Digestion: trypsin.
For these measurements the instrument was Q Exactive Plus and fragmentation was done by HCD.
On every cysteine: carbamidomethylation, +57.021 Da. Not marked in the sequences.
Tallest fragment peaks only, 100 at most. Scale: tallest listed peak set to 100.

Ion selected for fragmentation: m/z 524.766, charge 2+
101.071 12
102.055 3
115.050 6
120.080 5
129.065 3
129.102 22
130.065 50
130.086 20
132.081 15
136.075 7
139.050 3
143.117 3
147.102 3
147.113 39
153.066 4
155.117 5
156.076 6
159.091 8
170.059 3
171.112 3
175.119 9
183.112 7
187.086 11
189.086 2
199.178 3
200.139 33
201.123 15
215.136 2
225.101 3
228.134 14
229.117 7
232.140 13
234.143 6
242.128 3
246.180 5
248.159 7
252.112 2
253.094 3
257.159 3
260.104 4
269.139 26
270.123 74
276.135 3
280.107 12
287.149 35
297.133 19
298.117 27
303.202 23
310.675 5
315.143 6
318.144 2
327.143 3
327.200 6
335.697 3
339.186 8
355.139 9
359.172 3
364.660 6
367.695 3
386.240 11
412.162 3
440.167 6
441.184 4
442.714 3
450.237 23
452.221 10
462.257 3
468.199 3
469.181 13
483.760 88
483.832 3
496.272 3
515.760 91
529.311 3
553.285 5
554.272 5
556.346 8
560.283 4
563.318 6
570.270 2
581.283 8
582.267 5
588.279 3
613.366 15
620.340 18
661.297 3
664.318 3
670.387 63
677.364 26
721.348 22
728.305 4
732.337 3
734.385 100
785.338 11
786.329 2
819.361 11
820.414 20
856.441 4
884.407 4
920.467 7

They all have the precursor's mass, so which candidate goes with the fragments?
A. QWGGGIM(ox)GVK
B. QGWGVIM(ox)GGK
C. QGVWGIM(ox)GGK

A, sequence QWGGGIM(ox)GVK. b and y ions matched in the spectrum: 13 for A, 6 for B and 2 for C.

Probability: 99%
What each peak is:
y8	734.385
p-H2O++	515.760
y8-CH4SO	670.387
y1	147.113
a2	287.149
b2-NH3	298.117
y7	677.364
y3	303.202
y4	450.237
y1-H2O	129.102
y1-NH3	130.086
b2-H2O	297.133
y6	620.340
y7-CH4SO	613.366
internal GGI	228.134
b5-NH3	469.181
a1	101.071
y4-CH4SO	386.240
b8-H2O	785.338
y9-NH3++	452.221
b3-NH3	355.139
y7++	339.186
y6-CH4SO	556.346
b6-H2O	581.283
imm W	159.091
y9	920.467
b2	315.143
internal GG	115.050
y5	563.318
b6-NH3	582.267
y2	246.180
y6++	310.675
b9-H2O	884.407
internal GI-CO	143.117
b4-NH3	412.162
b5-H2O	468.199
y8++	367.695
y8-CH4SO++	335.697
internal GI	171.112
b8-NH3	786.329